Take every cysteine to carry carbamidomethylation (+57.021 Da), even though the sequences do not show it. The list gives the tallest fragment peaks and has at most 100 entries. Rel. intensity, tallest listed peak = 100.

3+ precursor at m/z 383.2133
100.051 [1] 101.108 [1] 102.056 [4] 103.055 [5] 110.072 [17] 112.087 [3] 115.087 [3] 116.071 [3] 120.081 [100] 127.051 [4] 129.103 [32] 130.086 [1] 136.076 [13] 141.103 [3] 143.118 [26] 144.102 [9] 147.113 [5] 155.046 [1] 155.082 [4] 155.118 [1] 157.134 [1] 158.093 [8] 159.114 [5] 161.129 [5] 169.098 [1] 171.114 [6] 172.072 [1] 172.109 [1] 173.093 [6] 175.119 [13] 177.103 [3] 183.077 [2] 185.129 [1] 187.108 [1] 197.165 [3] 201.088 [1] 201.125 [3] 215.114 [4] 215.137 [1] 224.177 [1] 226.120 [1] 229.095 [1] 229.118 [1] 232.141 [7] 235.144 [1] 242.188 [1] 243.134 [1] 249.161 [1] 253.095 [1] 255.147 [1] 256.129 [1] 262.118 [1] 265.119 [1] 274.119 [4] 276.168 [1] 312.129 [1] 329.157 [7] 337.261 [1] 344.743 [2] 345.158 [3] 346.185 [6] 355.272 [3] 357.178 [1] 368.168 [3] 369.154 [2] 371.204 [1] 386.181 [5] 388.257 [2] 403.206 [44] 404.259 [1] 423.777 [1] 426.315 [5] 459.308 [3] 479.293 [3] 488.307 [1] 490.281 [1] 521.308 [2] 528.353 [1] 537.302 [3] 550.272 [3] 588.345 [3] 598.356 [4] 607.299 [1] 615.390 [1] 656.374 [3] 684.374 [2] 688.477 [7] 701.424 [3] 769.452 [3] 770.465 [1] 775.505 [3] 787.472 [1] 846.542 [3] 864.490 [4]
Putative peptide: KLLADGFGNGR
Assignment confidence: secure, 99%
Modifications: none
Formula: C50H82N16O15
Cleavages seen: 9 of 10
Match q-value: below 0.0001
Species: Neurospora crassa
Observed mass: 1146.618 Da
Residues whose order the peaks leave open: K1-L2
Marked peaks: a1 (101.11); imm. R-NH3 (112.09); imm. F (120.08); int(LA-CO) (157.13); y1-NH3 (158.09); int(GN) (172.07); y1 (175.12); int(LA) (185.13); y2-NH3 (215.11); b2-H2O (224.18); int(GNG) (229.10); y2 (232.14); b2 (242.19); int(GFG) (262.12); y3-NH3 (329.16); b3-H2O (337.26); y3 (346.19); b3 (355.27); int(LADG) (357.18); y4-NH3 (386.18); y4 (403.21); b4 (426.32); y5 (550.27); b6 (598.36); y6 (607.30)

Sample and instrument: Sample species: Neurospora crassa. Protease used: trypsin. Analysis was carried out on Q Exactive.